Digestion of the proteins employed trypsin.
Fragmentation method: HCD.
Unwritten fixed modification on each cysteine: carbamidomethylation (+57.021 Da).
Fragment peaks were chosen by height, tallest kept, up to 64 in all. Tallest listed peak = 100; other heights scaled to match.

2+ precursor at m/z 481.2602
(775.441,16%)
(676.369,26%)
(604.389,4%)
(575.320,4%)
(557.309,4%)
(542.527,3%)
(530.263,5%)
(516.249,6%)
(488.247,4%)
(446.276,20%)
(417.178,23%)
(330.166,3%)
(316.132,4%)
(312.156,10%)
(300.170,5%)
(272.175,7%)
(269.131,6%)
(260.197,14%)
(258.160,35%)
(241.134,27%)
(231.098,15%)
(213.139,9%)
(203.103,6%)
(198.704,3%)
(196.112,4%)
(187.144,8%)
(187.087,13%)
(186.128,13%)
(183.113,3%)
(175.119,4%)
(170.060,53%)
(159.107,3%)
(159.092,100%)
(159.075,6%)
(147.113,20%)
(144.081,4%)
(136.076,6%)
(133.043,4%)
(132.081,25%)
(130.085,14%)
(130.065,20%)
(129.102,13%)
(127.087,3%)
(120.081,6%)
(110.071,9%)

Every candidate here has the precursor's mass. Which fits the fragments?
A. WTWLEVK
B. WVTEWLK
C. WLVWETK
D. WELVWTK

B = WVTEWLK. Matched b and y ions: 2 for A, 7 for B, 3 for C and 3 for D.

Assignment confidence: 99%
Labelled peaks:
159.092 → Imm-W
258.160 → a2
676.369 → y5
417.178 → internal TEW
446.276 → y3
147.113 → y1
775.441 → y6
231.098 → internal TE
130.085 → y1-17
260.197 → y2
129.102 → y1-18
312.156 → internal VTE-18
272.175 → internal WL-28
516.249 → b4
203.103 → internal TE-28
530.263 → internal TEWL
300.170 → internal WL
575.320 → y4
316.132 → internal EW
557.309 → y4-18
330.166 → internal VTE